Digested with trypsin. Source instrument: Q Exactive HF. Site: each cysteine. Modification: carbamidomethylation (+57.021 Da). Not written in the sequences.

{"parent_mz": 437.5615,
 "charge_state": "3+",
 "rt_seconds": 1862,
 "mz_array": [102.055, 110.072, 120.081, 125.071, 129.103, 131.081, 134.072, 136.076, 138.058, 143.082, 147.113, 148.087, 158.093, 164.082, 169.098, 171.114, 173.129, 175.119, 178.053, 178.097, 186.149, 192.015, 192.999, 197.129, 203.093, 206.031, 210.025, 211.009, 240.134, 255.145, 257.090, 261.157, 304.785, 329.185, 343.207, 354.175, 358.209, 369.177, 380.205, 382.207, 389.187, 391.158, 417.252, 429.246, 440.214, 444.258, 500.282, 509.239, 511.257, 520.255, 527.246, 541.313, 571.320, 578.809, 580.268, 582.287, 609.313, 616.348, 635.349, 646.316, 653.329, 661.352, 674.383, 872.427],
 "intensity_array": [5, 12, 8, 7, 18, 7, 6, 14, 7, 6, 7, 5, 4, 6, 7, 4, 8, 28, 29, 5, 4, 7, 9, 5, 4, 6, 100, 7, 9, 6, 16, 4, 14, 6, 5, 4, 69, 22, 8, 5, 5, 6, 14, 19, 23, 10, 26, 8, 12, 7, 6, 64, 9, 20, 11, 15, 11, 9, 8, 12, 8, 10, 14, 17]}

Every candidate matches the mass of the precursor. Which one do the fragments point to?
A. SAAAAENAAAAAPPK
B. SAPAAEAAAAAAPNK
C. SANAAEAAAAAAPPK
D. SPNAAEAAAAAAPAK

B, sequence SAPAAEAAAAAAPNK.

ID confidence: secure, 99%
Explained peaks: imm. E = 102.06; y1-H2O = 129.10; y2++ = 131.08; y1 = 147.11; y2 = 261.16; y3 = 358.21; y4 = 429.25; y5 = 500.28; b6-H2O = 509.24; b6 = 527.25; y6 = 571.32; b7-H2O = 580.27